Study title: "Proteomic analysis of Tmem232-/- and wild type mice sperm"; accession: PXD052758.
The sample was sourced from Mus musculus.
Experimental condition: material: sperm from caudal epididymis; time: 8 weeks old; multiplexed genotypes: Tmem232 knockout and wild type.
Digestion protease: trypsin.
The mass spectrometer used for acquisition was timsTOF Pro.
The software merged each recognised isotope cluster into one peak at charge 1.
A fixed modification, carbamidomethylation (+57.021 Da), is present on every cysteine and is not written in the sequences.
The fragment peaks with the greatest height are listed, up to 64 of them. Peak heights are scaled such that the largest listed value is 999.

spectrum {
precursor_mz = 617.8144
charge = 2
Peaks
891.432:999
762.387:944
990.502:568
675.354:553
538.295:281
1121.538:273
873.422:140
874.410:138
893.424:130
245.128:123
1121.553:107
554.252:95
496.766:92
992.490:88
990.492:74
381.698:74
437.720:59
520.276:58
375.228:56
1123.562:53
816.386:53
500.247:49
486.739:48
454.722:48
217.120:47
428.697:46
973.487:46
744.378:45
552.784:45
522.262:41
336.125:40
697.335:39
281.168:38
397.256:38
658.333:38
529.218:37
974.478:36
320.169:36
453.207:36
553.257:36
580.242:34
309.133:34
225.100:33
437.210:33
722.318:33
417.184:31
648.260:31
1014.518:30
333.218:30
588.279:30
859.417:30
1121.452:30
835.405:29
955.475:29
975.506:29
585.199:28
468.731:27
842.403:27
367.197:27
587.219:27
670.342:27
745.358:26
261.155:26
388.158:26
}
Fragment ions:
| m/z | ion |
|---|---|
| 245.128 | b2 |
| 375.228 | y3 |
| 381.698 | y6++ |
| 388.158 | int. SHY |
| 437.210 | y7-H2O++ |
| 453.207 | int. VESH |
| 538.295 | y4 |
| 658.333 | y5-NH3 |
| 675.354 | y5 |
| 697.335 | b6 |
| 744.378 | y6-H2O |
| 745.358 | y6-NH3 |
| 762.387 | y6 |
| 873.422 | y7-H2O |
| 874.410 | y7-NH3 |
| 891.432 | y7 |
| 973.487 | y8-NH3 |
| 990.502 | y8 |
| 1121.538 | y9 |
Call: LMVESHYSLR 0.99
Calculated mass: 1233.6176 Da; Mass error: -2.7 ppm; Matched intensity: 69%; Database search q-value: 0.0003; Protein match: Galactokinase (Galk1, Q9R0N0); Location: 306-315; Taxon: Mus musculus; Precursor neutral mass: 1233.614 Da; Order not shown by the fragments: S8-R10